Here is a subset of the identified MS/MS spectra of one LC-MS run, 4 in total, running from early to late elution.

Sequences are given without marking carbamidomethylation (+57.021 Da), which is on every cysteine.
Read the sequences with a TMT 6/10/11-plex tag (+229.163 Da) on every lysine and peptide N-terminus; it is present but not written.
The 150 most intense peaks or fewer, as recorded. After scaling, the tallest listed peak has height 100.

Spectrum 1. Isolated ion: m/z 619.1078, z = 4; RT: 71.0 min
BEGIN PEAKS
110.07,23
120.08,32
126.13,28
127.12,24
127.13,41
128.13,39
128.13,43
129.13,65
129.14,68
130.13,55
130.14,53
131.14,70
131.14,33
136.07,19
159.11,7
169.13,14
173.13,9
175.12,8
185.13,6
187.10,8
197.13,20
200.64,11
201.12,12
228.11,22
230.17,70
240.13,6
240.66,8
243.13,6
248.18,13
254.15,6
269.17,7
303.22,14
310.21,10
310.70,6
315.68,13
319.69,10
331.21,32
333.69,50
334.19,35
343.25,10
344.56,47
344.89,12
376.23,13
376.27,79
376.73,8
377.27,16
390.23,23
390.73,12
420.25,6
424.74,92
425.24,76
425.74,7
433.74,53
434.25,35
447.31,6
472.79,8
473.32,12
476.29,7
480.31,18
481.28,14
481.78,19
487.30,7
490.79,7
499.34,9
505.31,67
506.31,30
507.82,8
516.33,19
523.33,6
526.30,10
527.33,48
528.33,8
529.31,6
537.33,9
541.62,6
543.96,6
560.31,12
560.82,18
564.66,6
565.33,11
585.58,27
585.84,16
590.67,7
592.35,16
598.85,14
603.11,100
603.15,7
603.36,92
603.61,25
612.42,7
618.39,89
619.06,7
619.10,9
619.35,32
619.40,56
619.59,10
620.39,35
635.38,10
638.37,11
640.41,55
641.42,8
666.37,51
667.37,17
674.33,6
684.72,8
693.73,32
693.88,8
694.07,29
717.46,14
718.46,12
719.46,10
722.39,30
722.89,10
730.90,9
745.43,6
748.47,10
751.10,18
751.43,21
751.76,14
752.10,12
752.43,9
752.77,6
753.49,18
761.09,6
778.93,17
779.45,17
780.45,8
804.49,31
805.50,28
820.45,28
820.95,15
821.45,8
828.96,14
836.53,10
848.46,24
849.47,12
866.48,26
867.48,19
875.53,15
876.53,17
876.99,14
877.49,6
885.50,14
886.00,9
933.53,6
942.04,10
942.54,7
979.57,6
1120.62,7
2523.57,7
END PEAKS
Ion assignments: y1 +K 376.27, y2 +F 523.33, y3^2 +P 310.70, y4 +V 719.46, y6^2 +RR 516.33, y6^3 344.56, y10^2 730.90, b1 +T 331.21, b3 +PV 527.33, b4 +L 640.41, b5 +L 753.49, y3-NH3 603.36, y6-NH3^2 507.82, y7-NH3^2 565.33, y9-NH3^2 693.88, y10-NH3^2 722.39, y11-NH3^2 778.93, b6-CH4SO 836.53, a1 303.22, a3 499.34, a4 612.42, precursor-CH4SO^4 603.11, precursor^4 619.10, internal PVL 310.21, F immonium 120.08, tag ion 230.17, reporter 126.13, reporter 127.12, reporter 127.13, reporter 128.13, reporter 128.13, reporter 129.13, reporter 129.14, reporter 130.13, reporter 130.14, reporter 131.14, reporter 131.14, y6^3 iso1 344.89, y1 iso1 377.27, b3 iso1 528.33, b4 iso1 641.42, y10-NH3^2 iso1 722.89
Suggested sequence: TPVLLM(ox)LGQEDRRVPFK
Confidence in the match: confident, 99%
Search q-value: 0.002 | Residues whose order the peaks leave open: P2-V3, M6-L7, G8-D11
Another precursor seems to contribute: IHGEISIASVIEK, 3+, precursor 618.70. Ions: b2 480.31, y2 505.31, b3 537.33, y3 618.39, b4 666.37, y4 717.46, b5 779.45, y5 804.49, b6 866.48, y6 875.53, b7 979.57

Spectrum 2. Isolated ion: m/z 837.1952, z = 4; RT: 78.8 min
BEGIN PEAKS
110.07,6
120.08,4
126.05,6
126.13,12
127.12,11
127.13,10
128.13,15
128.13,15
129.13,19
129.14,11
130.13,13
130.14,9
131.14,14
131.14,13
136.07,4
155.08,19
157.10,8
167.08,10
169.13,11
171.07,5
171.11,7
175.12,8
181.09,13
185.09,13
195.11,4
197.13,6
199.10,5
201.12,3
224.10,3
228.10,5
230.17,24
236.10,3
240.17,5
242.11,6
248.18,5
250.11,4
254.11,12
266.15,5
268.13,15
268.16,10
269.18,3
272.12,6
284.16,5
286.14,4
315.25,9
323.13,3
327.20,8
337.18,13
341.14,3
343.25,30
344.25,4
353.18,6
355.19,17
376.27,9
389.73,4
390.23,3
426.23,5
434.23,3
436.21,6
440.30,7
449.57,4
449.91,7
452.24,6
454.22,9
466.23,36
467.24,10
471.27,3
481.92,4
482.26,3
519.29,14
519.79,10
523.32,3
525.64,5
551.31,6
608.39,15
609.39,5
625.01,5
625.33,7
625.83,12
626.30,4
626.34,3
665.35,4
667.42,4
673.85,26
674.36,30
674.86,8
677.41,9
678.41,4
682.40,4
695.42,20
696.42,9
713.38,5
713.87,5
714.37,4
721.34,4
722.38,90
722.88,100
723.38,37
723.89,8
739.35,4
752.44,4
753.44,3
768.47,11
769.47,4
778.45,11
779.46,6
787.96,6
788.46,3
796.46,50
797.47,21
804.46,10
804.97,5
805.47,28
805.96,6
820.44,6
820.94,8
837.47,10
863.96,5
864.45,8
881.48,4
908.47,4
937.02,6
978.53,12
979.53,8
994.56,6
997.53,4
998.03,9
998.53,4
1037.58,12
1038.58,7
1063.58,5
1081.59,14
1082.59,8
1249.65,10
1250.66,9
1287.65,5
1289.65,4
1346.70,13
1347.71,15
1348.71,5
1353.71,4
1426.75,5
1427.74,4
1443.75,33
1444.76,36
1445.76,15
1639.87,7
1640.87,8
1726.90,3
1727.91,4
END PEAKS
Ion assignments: y1 +R 175.12, y4 +GFS 466.23, y7 +KVD 1037.58, y7^2 519.29, y9 +PD 1249.65, y9^2 625.33, y10 +P 1346.70, y10^2 673.85, y10^3 449.57, y11 +P 1443.75, y11^2 722.38, y11^3 481.92, y13 +PV 1639.87, y13^2 820.44, y14 +S 1726.90, y14^2 863.96, y17^2 +PGL 997.53, b1 +L 343.25, b2 +P 440.30, b4 +PA 608.39, b5 +S 695.42, b6 +T 796.46, b8 +PT 994.56, b9 +S 1081.59, y11-H2O^2 713.38, y11-NH3^2 713.87, b5-H2O 677.41, b6-H2O 778.45, b9-H2O 1063.58, a1 315.25, a5 667.42, a6 768.47, internal PG 155.08, internal SP-CO 157.10, internal SP-H2O 167.08, internal PV-CO 169.13, internal GL 171.11, internal TP-H2O 181.09, internal SP 185.09, internal PP 195.11, internal PV 197.13, internal TP 199.10, internal LS 201.12, internal SPG-H2O 224.10, internal SPG 242.11, internal SPS-H2O 254.11, internal PPA 266.15, internal STP-H2O 268.13, internal PGL 268.16, internal SPS 272.12, internal SPV 284.16, internal STP 286.14, internal PPAS 353.18, internal SPGL 355.19, internal PGLSP 452.24, internal PPAST 454.22, internal PGLSPV 551.31, internal PPDKVD 881.48, F immonium 120.08, tag ion 230.17, reporter 126.13, reporter 127.12, reporter 127.13, reporter 128.13, reporter 128.13, reporter 129.13, reporter 129.14, reporter 130.13, reporter 130.14, reporter 131.14, reporter 131.14, b1 iso1 344.25, y4 iso1 467.24, y11^3 iso1 482.26, y7^2 iso1 519.79, b4 iso1 609.39, y10^2 iso1 674.36, y10^2 iso2 674.86, b5-H2O iso1 678.41, b5 iso1 696.42, y11-NH3^2 iso1 714.37, y11^2 iso1 722.88, y11^2 iso2 723.38, y11^2 iso3 723.89, a6 iso1 769.47, b6-H2O iso1 779.46, b6 iso1 797.47, y13^2 iso1 820.94, y14^2 iso1 864.45, y7 iso1 1038.58, b9 iso1 1082.59, y9 iso1 1250.66, y10 iso1 1347.71, y10 iso2 1348.71, y11 iso1 1444.76, y11 iso2 1445.76, y13 iso1 1640.87, y14 iso1 1727.91
Suggested sequence: LPPASTPTSPSSPGLSPVPPPDKVDGFSR
Confidence in the match: confident, 99%
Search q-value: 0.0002 | Residues whose order the peaks leave open: P3-A4, P7-T8, P10-S12, P13-L15, P17-V18, P21-D22, K23-D25, G26-S28

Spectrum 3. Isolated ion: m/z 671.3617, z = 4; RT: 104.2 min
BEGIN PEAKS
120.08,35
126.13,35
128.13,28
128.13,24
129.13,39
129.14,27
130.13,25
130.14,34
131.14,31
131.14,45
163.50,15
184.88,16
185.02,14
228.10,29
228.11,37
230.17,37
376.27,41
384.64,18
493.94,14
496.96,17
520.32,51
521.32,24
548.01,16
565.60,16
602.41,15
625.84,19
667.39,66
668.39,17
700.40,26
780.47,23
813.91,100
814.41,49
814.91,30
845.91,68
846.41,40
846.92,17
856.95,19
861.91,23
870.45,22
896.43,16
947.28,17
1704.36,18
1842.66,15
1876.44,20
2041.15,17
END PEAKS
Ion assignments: y1 +K 376.27, y3 +GS 520.32, y4 +F 667.39, y5 +L 780.47, b4 700.40, b12^2 845.91, F immonium 120.08, tag ion 230.17, reporter 126.13, reporter 128.13, reporter 128.13, reporter 129.13, reporter 129.14, reporter 130.13, reporter 130.14, reporter 131.14, reporter 131.14, y3 iso1 521.32, y4 iso1 668.39, b12^2 iso1 846.41, b12^2 iso2 846.92
Suggested sequence: ILEDM(ox)RPVDNFDLVLFGSK
Confidence in the match: probable, 90%
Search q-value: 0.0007 | Residues whose order the peaks leave open: I1-D4, M5-D12, L13-V14, G17-S18

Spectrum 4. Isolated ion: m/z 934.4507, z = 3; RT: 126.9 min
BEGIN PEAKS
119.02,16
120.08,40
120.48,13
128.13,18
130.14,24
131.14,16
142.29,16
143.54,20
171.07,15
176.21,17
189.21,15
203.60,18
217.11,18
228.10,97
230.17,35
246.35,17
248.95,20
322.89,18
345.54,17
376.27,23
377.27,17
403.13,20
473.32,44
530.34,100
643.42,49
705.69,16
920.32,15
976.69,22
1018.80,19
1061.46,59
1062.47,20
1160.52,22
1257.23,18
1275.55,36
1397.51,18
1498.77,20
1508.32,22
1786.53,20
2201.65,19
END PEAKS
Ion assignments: y1 +K 376.27, y2 +P 473.32, y3 +G 530.34, y4 +L 643.42, b8 1061.46, b9 +V 1160.52, b10 +D 1275.55, F immonium 120.08, tag ion 230.17, reporter 128.13, reporter 130.14, reporter 131.14, b8 iso1 1062.47
Suggested sequence: LDMDGDGQVDFDEFMTILGPK
Confidence in the match: probable, 90%
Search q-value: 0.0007 | Residues whose order the peaks leave open: L1-Q8, F11-I17

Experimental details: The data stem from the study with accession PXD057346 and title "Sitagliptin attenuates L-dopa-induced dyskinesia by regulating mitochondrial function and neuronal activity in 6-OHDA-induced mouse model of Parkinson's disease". Sampled organism(s): Mus musculus. Sample conditions: run type: fraction series; material: striatum; mixed conditions: vehicle + L-dopa and sitagliptin + L-dopa; fraction: fraction 09. Digestion enzyme: trypsin. The instrument in this experiment was Orbitrap Exploris 240; ions were fragmented by HCD.